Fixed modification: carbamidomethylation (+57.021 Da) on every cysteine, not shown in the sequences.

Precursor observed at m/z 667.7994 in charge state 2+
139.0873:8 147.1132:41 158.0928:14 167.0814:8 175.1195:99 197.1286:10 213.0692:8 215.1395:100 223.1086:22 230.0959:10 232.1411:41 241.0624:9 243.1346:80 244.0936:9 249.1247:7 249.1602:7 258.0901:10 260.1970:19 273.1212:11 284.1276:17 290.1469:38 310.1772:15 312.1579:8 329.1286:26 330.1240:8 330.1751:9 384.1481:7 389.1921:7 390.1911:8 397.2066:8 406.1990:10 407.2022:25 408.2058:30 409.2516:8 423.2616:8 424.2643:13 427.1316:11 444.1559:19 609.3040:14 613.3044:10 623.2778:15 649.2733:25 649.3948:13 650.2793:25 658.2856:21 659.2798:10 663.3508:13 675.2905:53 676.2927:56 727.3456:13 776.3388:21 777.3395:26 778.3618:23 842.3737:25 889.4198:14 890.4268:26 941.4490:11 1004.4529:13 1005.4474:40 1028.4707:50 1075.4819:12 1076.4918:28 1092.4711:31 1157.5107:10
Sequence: LESYDNGM[+15.9949]VYK (confident)
Formula: C58H87N13O21S
Share of listed intensity explained: 32%
Bond coverage: 7 of 10
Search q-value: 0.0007
Taxon: Bombyx mori
Observed mass: 1333.584 Da
Fragment ions: 147.1132 y1+ | 310.1772 y2+ | 613.3044 y5+ | 727.3456 y6+ | 842.3737 y7+ | 1005.4474 y8+ | 1092.4711 y9+ | 243.1346 b2+ | 663.3508 y6-CH4SO+ | 1028.4707 y9-CH4SO+ | 1157.5107 y10-CH4SO+ | 312.1579 b3-H2O+ | 215.1395 a2+

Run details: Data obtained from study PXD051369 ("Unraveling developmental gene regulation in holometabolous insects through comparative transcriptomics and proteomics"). The sample material stems from Bombyx mori. Recorded for this sample: material: whole animal; time: pupa, day 3 post-pupation; stage: pupa. Proteolysis was carried out with trypsin. MS/MS on Orbitrap Exploris 480, fragmentation by HCD.